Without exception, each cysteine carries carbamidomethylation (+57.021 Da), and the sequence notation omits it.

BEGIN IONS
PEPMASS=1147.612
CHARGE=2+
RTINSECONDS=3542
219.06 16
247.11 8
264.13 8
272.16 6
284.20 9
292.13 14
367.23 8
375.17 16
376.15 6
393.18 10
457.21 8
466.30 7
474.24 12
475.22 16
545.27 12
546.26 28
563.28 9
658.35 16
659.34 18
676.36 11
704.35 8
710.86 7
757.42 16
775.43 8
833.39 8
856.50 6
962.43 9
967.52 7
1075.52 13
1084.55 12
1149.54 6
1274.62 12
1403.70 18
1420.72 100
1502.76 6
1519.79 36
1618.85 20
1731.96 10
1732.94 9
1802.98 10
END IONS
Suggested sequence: QYTVALVVPNQNHLEELAQK
Match probability: 90%
Modifications: none
Monoisotopic mass: 2293.2066 Da
Explained intensity: 79%
Cleavages seen: 8 of 19
Order taken from the database: Q1-Y2, P9-N12, H13-K20
Peak identities: 264.13 (a2); 272.16 (int(TVA)); 284.20 (int(VAL)); 292.13 (b2); 375.17 (b3-H2O); 376.15 (b3-NH3); 393.18 (b3); 474.24 (b4-H2O); 475.22 (b4-NH3); 545.27 (b5-H2O); 546.26 (b5-NH3); 563.28 (b5); 658.35 (b6-H2O); 659.34 (b6-NH3); 676.36 (b6); 704.35 (int(PNQNHL)); 710.86 (y12++); 757.42 (b7-H2O); 775.43 (b7); 856.50 (b8-H2O); 967.52 (y8); 1403.70 (y12-NH3); 1420.72 (y12); 1502.76 (y13-NH3); 1519.79 (y13); 1618.85 (y14); 1731.96 (y15); 1802.98 (y16)

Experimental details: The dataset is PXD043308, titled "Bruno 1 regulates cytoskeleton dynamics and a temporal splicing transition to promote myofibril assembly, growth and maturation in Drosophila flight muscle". Species of origin: Drosophila melanogaster. The sample: material: flight muscle. For digestion, trypsin was used. How were the spectra acquired? On Q Exactive HF, using HCD.